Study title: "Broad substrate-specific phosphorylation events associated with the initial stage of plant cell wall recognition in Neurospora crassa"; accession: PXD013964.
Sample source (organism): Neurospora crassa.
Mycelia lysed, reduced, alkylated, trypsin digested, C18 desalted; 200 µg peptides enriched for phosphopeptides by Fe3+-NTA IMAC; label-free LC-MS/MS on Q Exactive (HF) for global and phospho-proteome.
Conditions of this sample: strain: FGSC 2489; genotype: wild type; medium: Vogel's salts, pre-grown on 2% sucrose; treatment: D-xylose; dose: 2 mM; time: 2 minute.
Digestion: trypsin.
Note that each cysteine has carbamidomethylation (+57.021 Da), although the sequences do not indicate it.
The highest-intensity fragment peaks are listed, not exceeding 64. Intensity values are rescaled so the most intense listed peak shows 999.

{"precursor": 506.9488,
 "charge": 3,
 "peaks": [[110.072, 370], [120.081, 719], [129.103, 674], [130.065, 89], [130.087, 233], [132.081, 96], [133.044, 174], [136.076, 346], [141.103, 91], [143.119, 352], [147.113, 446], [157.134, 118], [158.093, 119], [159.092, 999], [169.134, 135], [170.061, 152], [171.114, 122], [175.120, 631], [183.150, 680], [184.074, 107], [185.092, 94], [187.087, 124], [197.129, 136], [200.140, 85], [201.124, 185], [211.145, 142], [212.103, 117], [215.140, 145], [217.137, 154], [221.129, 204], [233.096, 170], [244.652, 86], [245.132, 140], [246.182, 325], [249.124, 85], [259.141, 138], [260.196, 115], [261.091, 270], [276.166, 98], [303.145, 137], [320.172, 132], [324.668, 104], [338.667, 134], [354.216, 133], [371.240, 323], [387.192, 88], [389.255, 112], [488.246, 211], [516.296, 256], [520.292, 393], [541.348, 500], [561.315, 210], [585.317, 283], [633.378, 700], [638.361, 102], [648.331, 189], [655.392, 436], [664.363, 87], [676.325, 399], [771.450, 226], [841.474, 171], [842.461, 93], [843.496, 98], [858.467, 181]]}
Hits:
- YRPVCPIIMITR (confidence 99%)
Mods: only the fixed ones
Monoisotopic mass: 1517.8211 Da
Precursor error: +2.3 ppm
Protein match: Pyruvate kinase (ace-8, Q7RVA8)
Protein positions: 427-438
Stretches of unproven order: Y1-R2, P3-V4
Fragment annotation:
  175.120 y1
  276.166 y2
  389.255 y3
  520.292 y4
  633.378 y5
  320.172 b2
  516.296 b4
  676.325 b5
  338.667 b5^2
  387.192 b6^2
  158.093 y1-NH3
  259.141 y2-NH3
  371.240 y3-H2O
  303.145 b2-NH3
  648.331 a5
  133.044 immonium C(cam)
  136.076 immonium Y